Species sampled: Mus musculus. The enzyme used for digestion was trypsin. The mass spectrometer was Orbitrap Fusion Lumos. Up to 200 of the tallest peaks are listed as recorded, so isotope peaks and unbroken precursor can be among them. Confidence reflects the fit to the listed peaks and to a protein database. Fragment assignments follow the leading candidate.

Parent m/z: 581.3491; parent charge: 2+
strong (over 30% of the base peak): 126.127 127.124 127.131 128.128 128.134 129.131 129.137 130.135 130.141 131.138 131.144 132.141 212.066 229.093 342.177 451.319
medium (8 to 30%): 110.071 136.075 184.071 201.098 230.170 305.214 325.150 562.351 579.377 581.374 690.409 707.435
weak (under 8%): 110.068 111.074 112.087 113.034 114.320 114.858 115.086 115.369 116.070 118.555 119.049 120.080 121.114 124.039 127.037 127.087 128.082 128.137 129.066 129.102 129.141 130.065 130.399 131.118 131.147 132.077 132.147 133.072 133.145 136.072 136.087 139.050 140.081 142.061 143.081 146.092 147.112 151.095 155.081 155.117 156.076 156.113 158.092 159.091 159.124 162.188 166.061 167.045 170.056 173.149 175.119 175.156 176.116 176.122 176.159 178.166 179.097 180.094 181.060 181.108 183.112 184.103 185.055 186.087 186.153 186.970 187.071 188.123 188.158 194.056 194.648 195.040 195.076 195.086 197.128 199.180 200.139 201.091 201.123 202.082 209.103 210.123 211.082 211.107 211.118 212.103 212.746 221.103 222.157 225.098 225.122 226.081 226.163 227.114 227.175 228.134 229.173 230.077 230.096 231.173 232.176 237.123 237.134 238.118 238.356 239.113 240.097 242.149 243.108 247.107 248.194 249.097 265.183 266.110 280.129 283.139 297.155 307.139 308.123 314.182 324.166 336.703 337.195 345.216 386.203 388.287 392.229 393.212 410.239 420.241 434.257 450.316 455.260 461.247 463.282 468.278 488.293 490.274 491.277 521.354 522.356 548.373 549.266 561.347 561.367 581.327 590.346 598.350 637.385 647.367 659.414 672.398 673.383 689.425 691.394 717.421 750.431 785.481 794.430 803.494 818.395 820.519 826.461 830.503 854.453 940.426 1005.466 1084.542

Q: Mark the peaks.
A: y(1) +K[TMTpro] (451.319) | y(2) +Q (579.377) | y(3) +Q (707.435) | y(4) +I (820.519) | b(2) +NN (229.093) | b(3) +L (342.177) | b(4) +I (455.260) | y(2)-H2O (561.367) | y(2)-NH3 (562.351) | y(3)-H2O (689.425) | y(3)-NH3 (690.409) | y(4)-NH3 (803.494) | b(2)-H2O (211.082) | b(2)-NH3 (212.066) | b(3)-H2O (324.166) | b(3)-NH3 (325.150) | a(2) (201.098) | a(3) (314.182) | int. LI-CO (199.180) | int. NL-CO (200.139) | int. LI (227.175) | int. NL (228.134) | int. IQ (242.149) | intact tag (305.214) | reporter ion (126.127) | reporter ion (127.124) | reporter ion (127.131) | reporter ion (128.128) | reporter ion (128.134) | reporter ion (128.137) | reporter ion (129.131) | reporter ion (129.137) | reporter ion (129.141) | reporter ion (130.135) | reporter ion (130.141) | reporter ion (131.138) | reporter ion (131.144) | reporter ion (131.147) | reporter ion (132.141) | reporter ion (132.147) | reporter ion (133.145) | b(2) 13C (230.096)

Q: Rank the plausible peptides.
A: NNLIQQK[TMTpro] (almost certain, 98%)

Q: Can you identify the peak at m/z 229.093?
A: Identity of m/z 229.093: b(2) - the first 2 residues (NN), charge 1+.

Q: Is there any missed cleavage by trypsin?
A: There are none.